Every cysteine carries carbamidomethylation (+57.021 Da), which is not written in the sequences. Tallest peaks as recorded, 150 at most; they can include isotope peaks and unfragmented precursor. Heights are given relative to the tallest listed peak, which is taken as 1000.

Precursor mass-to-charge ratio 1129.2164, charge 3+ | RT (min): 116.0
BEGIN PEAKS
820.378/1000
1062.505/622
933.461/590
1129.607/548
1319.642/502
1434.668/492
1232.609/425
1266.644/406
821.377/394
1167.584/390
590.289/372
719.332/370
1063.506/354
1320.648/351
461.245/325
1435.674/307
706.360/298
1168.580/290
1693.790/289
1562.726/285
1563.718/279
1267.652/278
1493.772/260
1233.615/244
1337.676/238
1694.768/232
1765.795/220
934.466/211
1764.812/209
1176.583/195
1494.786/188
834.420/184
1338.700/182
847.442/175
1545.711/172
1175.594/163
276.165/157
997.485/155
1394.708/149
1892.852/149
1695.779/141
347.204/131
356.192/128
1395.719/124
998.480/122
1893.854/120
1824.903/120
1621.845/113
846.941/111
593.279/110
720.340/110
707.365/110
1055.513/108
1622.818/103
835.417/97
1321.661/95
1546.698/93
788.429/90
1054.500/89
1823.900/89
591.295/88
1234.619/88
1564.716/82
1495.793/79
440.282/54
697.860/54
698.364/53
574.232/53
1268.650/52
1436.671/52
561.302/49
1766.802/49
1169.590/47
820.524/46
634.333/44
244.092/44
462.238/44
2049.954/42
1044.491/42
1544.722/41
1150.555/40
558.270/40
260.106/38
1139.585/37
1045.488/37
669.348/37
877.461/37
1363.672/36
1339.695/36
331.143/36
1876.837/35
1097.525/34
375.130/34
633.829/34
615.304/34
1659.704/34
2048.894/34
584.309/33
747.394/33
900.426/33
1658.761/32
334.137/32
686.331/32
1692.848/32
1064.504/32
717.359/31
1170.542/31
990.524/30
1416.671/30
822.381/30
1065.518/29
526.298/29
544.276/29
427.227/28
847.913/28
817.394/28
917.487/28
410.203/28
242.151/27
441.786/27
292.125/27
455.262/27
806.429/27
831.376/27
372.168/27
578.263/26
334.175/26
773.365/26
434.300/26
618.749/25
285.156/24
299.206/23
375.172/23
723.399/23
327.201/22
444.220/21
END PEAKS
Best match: KMDAFIQYGIVAGVQAMQDSGLEITEENATR (secure)
Molecular formula: C145H233N39O50S2
Error: -1.7 ppm
Intensity explained: 82%
Cleavages seen: 26 of 30
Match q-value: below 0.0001
Protein match: 3-oxoacyl-[acyl-carrier-protein] synthase 2 (fabF, P0AAI7)
Order not fixed by the main ion series: K1-D3, A4-F5, T30-R31
Assignments: 242.151 [IQ internal]; 244.092 [QD internal]; 260.106 [MQ internal]; 276.165 [y2]; 285.156 [GVQ internal]; 327.201 [VAGV internal]; 331.143 [QAM internal]; 334.137 [DAF internal]; 334.175 [YGI internal]; 347.204 [y3]; 356.192 [AGVQ internal]; 375.130 [MQD internal]; 375.172 [b3]; 444.220 [y4-NH3]; 461.245 [y4]; 590.289 [y5]; 591.295 [y5 iso1]; 593.279 [b5]; 633.829 [b11++]; 634.333 [b11++ iso1]; 669.348 [b12++]; 697.860 [b13++]; 698.364 [b13++ iso1]; 706.360 [b6]; 707.365 [b6 iso1]; 719.332 [y6]; 720.340 [y6 iso1]; 747.394 [b14++]; 773.365 [y14-NH3++]; 817.394 [b7-NH3]; 820.378 [y7]; 821.377 [y7 iso1]; 822.381 [y7 iso2]; 834.420 [b7]; 835.417 [b7 iso1]; 846.941 [b16++]; 847.442 [b16++ iso1]; 933.461 [y8]; 934.466 [y8 iso1]; 997.485 [b8]; 998.480 [b8 iso1]; 1044.491 [y9-H2O]; 1045.488 [y9-H2O iso1]; 1054.500 [b9]; 1062.505 [y9]; 1063.506 [y9 iso1]; 1064.504 [y9 iso2]; 1097.525 [b21-NH3++]; 1139.585 [a10]; 1150.555 [b10-NH3]; 1167.584 [b10]; 1168.580 [b10 iso1]; 1169.590 [b10 iso2]; 1175.594 [y10]; 1232.609 [y11]; 1233.615 [y11 iso1]; 1234.619 [y11 iso2]; 1266.644 [b11]; 1267.652 [b11 iso1]; 1268.650 [b11 iso2]; 1319.642 [y12]; 1320.648 [y12 iso1]; 1321.661 [y12 iso2]; 1337.676 [b12]; 1394.708 [b13]; 1395.719 [b13 iso1]; 1416.671 [y13-H2O]; 1434.668 [y13]; 1435.674 [y13 iso1]; 1436.671 [y13 iso2]; 1493.772 [b14]; 1494.786 [b14 iso1]; 1495.793 [b14 iso2]; 1544.722 [y14-H2O]; 1545.711 [y14-NH3]; 1562.726 [y14]; 1563.718 [y14 iso1]; 1564.716 [y14 iso2]; 1621.845 [b15]; 1693.790 [y15]; 1764.812 [y16]; 1823.900 [b17]; 1824.903 [b17 iso1]; 1892.852 [y17]; 1893.854 [y17 iso1]; 2049.954 [b19-NH3]

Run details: The sample analysed here came from Escherichia coli. The sample: strain: K-12; material: cell pellet; medium: M9 minimal medium with glucose. Protease: trypsin. Recorded with HCD fragmentation (instrument: Q Exactive Plus).